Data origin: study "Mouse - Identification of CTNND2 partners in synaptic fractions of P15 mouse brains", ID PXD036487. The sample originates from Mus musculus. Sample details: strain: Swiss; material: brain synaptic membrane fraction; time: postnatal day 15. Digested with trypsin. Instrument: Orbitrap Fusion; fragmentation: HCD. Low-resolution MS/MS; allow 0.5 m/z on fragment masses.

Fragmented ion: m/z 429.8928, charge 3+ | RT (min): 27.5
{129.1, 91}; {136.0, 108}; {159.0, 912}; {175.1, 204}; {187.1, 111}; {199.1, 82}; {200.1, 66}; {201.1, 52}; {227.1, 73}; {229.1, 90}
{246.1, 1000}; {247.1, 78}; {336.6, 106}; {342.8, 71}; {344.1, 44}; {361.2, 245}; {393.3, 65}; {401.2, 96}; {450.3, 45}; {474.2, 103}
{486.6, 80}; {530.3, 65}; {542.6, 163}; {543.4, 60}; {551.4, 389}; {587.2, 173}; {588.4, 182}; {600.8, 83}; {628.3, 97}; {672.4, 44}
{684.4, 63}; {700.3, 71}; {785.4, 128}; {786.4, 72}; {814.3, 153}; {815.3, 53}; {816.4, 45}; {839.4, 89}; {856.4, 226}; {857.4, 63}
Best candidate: SVERDLNIDAR, 99%
Modifications: none
Elemental formula: C52H90N18O20
Calculated monoisotopic mass: 1286.6579 Da
Precursor mass error: -1.0 ppm
Intensity explained: 66%
Bonds covered: 8 of 10
Species: Mus musculus
Measured neutral mass: 1286.657 Da
Ions assigned:
y1 175.1
y2 246.1
y3 361.2
y4 474.2
y5 588.4
y9++ 551.4
y10++ 600.8
y10+++ 401.2
b2 187.1
b5 587.2
b6 700.3
b7 814.3
y2-NH3 229.1
y6-NH3 684.4
a2 159.0
b7 M+1 815.3